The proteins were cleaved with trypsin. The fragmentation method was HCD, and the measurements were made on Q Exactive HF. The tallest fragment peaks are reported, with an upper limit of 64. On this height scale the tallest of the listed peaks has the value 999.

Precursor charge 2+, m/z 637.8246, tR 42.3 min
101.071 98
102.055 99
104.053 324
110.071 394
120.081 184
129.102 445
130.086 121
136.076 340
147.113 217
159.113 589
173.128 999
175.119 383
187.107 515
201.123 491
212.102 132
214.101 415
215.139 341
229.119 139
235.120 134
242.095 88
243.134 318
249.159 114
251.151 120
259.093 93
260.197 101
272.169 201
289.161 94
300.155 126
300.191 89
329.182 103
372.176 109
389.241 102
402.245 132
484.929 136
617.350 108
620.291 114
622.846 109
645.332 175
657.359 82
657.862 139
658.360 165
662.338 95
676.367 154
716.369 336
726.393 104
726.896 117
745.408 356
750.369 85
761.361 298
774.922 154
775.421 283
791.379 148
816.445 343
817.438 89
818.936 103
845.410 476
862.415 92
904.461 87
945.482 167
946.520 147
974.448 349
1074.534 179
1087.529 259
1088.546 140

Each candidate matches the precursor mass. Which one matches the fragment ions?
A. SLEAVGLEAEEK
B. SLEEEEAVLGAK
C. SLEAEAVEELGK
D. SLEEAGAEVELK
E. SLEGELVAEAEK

Answer: D
Number of matched b and y ions: 4 for A, 5 for B, 5 for C, 9 for D and 4 for E.

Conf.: 99%
Ion assignments:
  147.113 y_1
  260.197 y_2
  389.241 y_3
  617.350 y_5
  745.408 y_7
  816.445 y_8
  945.482 y_9
  1074.534 y_10
  201.123 b_2
  129.102 y_1-H2O
  130.086 y_1-NH3
  173.128 a_2
  300.155 internal AEV
  372.176 internal LEE
  102.055 immonium E